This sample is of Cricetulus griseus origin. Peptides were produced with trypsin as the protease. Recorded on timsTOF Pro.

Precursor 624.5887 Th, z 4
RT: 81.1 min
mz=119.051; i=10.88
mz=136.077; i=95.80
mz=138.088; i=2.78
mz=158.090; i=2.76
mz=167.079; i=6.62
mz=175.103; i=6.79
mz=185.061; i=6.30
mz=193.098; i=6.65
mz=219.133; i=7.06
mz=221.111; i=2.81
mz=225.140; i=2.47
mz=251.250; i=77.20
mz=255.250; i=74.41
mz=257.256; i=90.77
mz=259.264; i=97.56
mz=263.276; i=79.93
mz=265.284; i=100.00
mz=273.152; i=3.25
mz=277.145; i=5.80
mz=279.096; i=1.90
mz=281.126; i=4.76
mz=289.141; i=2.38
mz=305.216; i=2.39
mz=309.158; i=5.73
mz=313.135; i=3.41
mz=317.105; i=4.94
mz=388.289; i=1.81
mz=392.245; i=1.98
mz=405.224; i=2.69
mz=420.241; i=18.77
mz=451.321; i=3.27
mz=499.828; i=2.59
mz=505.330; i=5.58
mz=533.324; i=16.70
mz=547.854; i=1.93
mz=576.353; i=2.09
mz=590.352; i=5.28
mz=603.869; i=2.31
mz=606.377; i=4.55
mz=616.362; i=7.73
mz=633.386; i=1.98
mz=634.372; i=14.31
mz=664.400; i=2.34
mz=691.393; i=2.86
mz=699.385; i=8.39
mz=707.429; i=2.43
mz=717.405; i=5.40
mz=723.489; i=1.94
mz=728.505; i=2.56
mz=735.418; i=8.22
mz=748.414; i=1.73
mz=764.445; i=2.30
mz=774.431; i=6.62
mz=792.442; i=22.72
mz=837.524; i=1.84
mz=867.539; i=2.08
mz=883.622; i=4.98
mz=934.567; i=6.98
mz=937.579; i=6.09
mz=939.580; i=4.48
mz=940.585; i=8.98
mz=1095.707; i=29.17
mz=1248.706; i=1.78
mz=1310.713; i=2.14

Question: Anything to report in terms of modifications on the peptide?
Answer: Yes, a TMTpro tag on the N-terminus, a TMTpro tag on K13 and a TMTpro tag on K14.

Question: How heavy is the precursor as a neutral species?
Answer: 2494.326 Da, obtained as 4 × (m/z − 1.00728).

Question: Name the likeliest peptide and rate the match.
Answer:
1. [+304.2071]-DLTTGYDDSQPDK[+304.2071]K[+304.2071] (prob. 99%)

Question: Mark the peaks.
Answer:
y1: 451.321
y2: 883.622
y3^2: 499.828
y4: 1095.707
b1: 420.241
b2: 533.324
b3: 634.372
b4: 735.418
b5: 792.442
y5-NH3^2: 603.869
b3-H2O: 616.362
b4-H2O: 717.405
b5-H2O: 774.431
a1: 392.245
a2: 505.330
a3: 606.377
a4: 707.429
a5: 764.445
immonium Y: 136.077
whole tag: 305.216

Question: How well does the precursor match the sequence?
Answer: Since the calculated m/z is 624.5916, the error works out to -4.6 ppm.

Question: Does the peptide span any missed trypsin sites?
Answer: 1, on the C-terminal side of K13.

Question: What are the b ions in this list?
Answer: b1, b2, b3, b4 and b5.

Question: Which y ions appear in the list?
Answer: y1, y2, y3 and y4.